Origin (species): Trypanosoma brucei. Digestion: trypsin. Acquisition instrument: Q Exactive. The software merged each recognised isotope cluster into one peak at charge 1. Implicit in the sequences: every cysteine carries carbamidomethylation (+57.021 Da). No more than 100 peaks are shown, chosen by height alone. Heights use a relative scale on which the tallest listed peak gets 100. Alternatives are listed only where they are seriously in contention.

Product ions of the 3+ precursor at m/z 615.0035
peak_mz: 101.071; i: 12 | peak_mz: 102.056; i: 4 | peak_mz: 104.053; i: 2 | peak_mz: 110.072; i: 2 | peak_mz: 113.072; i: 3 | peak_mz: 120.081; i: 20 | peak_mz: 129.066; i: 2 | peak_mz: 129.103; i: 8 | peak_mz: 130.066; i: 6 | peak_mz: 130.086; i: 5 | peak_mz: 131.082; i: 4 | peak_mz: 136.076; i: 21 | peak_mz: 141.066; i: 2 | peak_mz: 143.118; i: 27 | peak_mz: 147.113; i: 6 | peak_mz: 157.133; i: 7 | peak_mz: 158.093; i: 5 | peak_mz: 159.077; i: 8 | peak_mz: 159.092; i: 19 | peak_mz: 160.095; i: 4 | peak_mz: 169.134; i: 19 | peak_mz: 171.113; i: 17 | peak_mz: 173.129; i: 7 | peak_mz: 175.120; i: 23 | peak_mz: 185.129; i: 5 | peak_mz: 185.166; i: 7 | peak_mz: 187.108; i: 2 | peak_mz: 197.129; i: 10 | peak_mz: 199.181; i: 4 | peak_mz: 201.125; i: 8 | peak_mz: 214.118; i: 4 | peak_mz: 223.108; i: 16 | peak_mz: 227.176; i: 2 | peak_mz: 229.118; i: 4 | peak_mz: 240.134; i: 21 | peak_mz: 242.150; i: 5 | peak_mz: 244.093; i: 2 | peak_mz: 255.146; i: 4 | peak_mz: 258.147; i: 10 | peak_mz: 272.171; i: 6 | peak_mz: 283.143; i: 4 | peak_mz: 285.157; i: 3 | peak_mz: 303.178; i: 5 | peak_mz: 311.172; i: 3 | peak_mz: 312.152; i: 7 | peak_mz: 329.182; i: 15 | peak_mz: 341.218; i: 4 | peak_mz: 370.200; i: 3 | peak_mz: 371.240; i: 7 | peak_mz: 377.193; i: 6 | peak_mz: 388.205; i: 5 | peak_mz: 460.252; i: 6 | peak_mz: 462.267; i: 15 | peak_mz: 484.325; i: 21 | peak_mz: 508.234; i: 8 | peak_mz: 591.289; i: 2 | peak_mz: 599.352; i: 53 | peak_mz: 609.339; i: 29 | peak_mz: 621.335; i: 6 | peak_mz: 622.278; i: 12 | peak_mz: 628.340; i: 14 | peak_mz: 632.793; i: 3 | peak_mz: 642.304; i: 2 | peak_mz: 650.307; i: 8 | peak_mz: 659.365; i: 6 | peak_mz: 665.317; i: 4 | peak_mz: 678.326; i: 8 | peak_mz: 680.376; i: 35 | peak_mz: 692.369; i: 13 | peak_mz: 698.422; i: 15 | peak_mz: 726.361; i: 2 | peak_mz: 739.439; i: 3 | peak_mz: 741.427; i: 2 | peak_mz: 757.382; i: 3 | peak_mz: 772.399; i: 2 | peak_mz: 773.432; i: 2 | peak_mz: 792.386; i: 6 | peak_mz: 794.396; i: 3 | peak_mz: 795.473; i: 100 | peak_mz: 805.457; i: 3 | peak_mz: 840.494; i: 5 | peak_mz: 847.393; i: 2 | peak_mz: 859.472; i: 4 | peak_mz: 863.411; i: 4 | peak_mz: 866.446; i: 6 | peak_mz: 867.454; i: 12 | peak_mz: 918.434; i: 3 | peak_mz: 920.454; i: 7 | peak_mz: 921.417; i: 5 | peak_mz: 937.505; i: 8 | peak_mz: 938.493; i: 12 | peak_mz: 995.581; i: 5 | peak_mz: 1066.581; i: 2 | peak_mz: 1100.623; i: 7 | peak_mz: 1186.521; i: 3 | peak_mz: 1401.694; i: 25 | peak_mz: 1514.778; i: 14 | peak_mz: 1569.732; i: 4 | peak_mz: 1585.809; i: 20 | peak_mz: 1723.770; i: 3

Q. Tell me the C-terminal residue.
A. Arginine (R)

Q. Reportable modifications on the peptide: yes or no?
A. None to report.

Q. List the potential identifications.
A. GISLENYASIPVDIVPR, confident, 99%

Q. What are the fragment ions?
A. 102.056 [E immonium], 136.076 [Y immonium], 143.118 [a2], 158.093 [y1-NH3], 171.113 [b2], 175.120 [y1], 240.134 [b3-H2O], 255.146 [y2-NH3], 258.147 [b3], 272.171 [y2], 371.240 [y3], 484.325 [y4], 599.352 [y5], 698.422 [y6], 795.473 [y7], 995.581 [y9]

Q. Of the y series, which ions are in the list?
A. y1, y2, y3, y4, y5, y6, y7 and y9.

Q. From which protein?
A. Probable eukaryotic initiation factor 4A (Tb09.211.3510, Q38DF6), residues 267 to 283.

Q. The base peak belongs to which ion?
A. The signal at m/z 795.473 is annotated y7: the last 7 residues (PVDIVPR), charge 1+.

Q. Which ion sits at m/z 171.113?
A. mz=171.113; ion=b2; description=the first 2 residues (GI), charge 1+